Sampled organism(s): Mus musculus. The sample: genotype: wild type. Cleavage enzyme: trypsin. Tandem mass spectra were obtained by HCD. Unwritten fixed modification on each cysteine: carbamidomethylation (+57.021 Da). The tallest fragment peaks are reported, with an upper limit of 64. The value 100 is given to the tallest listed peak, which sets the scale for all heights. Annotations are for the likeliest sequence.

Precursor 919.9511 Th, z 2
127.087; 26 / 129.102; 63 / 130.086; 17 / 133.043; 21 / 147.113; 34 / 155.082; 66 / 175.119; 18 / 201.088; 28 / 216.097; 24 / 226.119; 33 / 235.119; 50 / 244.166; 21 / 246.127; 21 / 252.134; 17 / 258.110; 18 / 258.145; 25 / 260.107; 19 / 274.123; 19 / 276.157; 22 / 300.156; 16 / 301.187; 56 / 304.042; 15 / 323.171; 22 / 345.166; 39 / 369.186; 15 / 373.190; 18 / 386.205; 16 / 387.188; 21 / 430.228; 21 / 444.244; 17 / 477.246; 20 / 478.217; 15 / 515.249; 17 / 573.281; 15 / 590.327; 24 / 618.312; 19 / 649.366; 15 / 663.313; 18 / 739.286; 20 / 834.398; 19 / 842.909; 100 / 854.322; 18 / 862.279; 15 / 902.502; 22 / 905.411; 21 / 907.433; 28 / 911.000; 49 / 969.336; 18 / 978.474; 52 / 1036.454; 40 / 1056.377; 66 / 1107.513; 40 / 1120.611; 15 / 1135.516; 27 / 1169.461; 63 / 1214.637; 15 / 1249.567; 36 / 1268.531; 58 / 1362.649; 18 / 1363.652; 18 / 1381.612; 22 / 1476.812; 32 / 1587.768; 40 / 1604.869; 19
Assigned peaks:
a(2)	127.087
y(1)-18	129.102
y(1)-17	130.086
y(1)	147.113
b(2)	155.082
b(3)	252.134
y(2)-18	258.145
y(2)	276.157
internal PPQ	323.171
y(3)-18	386.205
y(3)-17	387.188
b(5)	477.246
y(4)-17	515.249
b(6)	590.327
internal PPQLNV	649.366
y(5)	663.313
y(14)-17^2	834.398
y(14)^2	842.909
y(7)	905.411
y(8)	1036.454
y(9)	1135.516
y(10)	1249.567
y(11)	1362.649
y(11) M+1	1363.652
y(13)	1587.768
Hits:
1) PGPPQLNVMNQMQQEK [very strong, 99%]
Modifications: none
Elemental formula: C77H127N23O25S2
Precursor error: +3.3 ppm
Order taken from the database: P1-G2, P4-Q5, N10-Q11, M12-Q14